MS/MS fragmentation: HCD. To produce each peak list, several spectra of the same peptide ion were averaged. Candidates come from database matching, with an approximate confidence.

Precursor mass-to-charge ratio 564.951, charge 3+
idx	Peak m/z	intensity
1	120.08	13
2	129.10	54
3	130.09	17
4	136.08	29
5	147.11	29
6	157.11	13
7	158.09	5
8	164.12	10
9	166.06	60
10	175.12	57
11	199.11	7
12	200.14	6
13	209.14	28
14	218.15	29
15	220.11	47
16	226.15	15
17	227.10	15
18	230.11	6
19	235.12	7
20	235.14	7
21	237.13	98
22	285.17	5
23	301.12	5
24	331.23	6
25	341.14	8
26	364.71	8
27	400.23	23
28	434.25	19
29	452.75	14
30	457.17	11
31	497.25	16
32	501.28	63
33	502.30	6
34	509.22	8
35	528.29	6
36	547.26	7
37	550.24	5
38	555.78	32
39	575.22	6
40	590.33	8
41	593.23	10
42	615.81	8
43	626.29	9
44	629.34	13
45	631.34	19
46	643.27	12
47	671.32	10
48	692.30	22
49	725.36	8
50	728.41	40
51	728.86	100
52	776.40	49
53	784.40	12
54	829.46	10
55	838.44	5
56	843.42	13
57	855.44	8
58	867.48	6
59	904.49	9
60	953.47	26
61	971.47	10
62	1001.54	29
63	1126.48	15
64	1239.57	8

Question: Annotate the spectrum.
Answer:
| m/z | ion |
|---|---|
| 147.11 | y1 |
| 218.15 | y2 |
| 331.23 | y3 |
| 590.33 | y6 |
| 776.40 | y8 |
| 904.49 | y9 |
| 452.75 | y9(2+) |
| 1001.54 | y10 |
| 501.28 | y10(2+) |
| 615.81 | y12(2+) |
| 728.86 | y14(2+) |
| 237.13 | b2 |
| 692.30 | b6 |
| 129.10 | y1-H2O |
| 130.09 | y1-NH3 |
| 200.14 | y2-H2O |
| 209.14 | a2 |
| 199.11 | int(PE-CO) |
| 226.15 | int(PK) |
| 227.10 | int(PE) |
| 235.12 | int(HP) |
| 341.14 | int(PEN) |

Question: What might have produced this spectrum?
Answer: VHPENDPKGEGMAIAK
Conf.: confident